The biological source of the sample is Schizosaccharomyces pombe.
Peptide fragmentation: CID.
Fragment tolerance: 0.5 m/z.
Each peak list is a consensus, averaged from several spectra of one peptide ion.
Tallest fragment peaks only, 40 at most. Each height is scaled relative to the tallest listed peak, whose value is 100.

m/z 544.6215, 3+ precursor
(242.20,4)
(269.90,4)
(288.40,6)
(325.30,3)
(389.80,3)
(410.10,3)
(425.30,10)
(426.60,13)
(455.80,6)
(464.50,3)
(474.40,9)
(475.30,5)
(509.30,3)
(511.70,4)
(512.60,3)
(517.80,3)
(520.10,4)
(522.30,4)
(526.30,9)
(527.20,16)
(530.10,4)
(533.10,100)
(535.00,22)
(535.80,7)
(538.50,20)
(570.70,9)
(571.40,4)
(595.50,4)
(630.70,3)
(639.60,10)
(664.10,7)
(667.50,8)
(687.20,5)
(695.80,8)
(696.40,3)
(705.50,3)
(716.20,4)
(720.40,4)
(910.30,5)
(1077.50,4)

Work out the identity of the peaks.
{"288.40": "y2", "425.30": "y3", "538.50": "y4", "269.90": "y4++", "667.50": "y5", "455.80": "y7++", "570.70": "y9++", "639.60": "y10++", "426.60": "y10+++", "695.80": "y11++", "242.20": "b2", "474.40": "b4-H2O or b8-H2O++"}

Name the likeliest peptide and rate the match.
{"QLLHTENEELHIR": 0.99}

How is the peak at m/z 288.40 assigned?
The ion y2 accounts for m/z 288.40: the last 2 residues (IR), charge 1+.

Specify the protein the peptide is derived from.
Sporulation-specific protein 15 (spo15, Q10411), residues 916 to 928.

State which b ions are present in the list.
b2.